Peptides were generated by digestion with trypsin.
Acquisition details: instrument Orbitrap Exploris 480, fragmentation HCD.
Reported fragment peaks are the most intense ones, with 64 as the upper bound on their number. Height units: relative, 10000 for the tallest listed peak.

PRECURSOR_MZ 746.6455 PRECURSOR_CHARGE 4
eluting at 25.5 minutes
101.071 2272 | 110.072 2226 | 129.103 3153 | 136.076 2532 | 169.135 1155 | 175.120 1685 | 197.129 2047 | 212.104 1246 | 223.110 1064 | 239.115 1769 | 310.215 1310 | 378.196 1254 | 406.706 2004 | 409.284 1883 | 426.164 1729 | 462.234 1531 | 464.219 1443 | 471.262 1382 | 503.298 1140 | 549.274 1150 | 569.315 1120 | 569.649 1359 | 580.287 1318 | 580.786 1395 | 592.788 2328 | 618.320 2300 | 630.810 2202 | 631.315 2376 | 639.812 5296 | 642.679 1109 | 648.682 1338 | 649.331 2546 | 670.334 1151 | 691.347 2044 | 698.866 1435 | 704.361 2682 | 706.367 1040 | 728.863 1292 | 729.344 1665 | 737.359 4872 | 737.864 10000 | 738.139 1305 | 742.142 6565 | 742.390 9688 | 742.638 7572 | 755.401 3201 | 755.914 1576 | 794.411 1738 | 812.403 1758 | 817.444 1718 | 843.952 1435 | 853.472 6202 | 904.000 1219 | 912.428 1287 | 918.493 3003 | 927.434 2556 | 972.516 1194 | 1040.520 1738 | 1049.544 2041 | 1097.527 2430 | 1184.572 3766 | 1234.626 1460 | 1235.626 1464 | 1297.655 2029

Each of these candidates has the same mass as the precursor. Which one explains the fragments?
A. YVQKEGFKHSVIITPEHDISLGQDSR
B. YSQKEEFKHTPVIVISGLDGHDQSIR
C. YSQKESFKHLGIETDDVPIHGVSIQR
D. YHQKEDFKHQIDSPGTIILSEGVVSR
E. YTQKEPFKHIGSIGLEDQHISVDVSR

B, that is, YSQKEEFKHTPVIVISGLDGHDQSIR.

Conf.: near certain, 99%
Assignments: [(737.86, "b12++"), (742.39, "parent-NH3++++"), (742.64, "parent-NH3++++ isotope"), (742.14, "parent-H2O++++"), (853.47, "y16++"), (639.81, "b10++"), (1184.57, "y11"), (755.40, "y14++"), (927.43, "y8"), (649.33, "y12++"), (136.08, "imm Y"), (1097.53, "y10"), (631.32, "b10-H2O++ isotope"), (592.79, "y11++"), (618.32, "y5"), (101.07, "imm Q"), (110.07, "imm H"), (630.81, "b10-H2O++"), (197.13, "internal PV"), (1297.66, "y12"), (406.71, "y7++"), (409.28, "internal PVIV"), (239.12, "internal HT"), (812.40, "y7"), (794.41, "b13++"), (1040.52, "b8"), (175.12, "y1"), (464.22, "y8++"), (698.87, "y13++"), (843.95, "b14++"), (580.79, "b9-H2O++ isotope"), (569.65, "y16+++ isotope"), (648.68, "b17+++"), (580.29, "b9-H2O++"), (310.22, "internal PVI"), (728.86, "b12-H2O++"), (378.20, "y6++"), (904.00, "y17++"), (972.52, "b17++"), (169.14, "internal PV-CO"), (549.27, "y10++"), (503.30, "y4"), (569.32, "y16+++"), (223.11, "a2")]
Looks chimeric with: QEGQMTIEITGER (2+), giving y4 462.23, y6 704.36, y7 817.44, y8 918.49